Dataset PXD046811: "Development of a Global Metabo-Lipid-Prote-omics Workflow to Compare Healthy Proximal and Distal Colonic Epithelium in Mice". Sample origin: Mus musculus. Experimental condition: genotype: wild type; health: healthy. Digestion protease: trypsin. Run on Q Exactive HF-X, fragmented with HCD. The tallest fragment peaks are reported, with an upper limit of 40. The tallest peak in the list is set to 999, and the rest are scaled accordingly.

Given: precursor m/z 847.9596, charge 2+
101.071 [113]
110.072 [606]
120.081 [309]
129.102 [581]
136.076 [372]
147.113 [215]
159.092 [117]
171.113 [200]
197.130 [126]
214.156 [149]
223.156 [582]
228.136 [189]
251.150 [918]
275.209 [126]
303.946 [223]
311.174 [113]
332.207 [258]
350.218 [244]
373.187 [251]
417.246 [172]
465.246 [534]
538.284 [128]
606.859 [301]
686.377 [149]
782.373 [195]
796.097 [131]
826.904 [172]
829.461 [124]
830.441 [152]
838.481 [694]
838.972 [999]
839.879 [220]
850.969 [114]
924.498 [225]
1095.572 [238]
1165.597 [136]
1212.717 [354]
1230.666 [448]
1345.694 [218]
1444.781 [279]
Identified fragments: immonium Q (101.07) | immonium H (110.07) | immonium F (120.08) | y1-H2O (129.10) | y1 (147.11) | a2 (223.16) | b2 (251.15) | b3-H2O (332.21) | b3 (350.22) | y4 (417.25) | b4 (465.25) | b10 (1165.60) | y11 (1230.67) | y12 (1345.69) | y13 (1444.78)
Proposed peptide: HLVDPIDDIFLAAQK (0.90)
Molecular formula: C78H123N19O23; Theoretical neutral mass: 1693.9039 Da; Mass error: +0.4 ppm; Intensity explained: 48%; From protein: D-glutamate cyclase, mitochondrial (Dglucy, Q8BH86); Order taken from the database: H1-L2, P5-F10, A12-Q14